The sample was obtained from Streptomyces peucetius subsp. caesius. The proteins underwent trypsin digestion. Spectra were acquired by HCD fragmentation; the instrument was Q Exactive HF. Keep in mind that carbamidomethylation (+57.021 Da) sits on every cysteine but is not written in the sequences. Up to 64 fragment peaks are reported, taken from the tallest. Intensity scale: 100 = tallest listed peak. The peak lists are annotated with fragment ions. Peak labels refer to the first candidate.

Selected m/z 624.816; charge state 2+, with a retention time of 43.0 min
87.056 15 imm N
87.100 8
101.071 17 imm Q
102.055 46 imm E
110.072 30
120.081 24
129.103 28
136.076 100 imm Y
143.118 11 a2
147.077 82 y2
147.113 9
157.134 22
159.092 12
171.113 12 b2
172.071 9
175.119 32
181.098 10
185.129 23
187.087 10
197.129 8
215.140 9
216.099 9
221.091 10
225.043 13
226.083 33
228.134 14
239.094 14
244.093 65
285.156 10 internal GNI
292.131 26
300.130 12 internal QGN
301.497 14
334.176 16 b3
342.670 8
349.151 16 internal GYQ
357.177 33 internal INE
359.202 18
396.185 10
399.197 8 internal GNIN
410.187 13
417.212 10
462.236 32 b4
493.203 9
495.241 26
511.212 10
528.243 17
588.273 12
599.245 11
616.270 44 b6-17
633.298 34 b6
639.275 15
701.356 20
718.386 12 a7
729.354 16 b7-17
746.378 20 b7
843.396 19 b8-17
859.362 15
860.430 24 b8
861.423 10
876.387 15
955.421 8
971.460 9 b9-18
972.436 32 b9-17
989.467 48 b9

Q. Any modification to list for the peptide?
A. No modification to report.

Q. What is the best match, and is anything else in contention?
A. {"IGYQGNINELAG": "99%"}

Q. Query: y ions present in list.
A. y2.

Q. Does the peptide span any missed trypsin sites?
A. No missed cleavages.

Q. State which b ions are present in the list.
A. b2, b3, b4, b6, b7, b8 and b9.

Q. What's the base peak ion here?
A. The annotation at m/z 136.076 is imm Y, which stands for the immonium ion of tyrosine.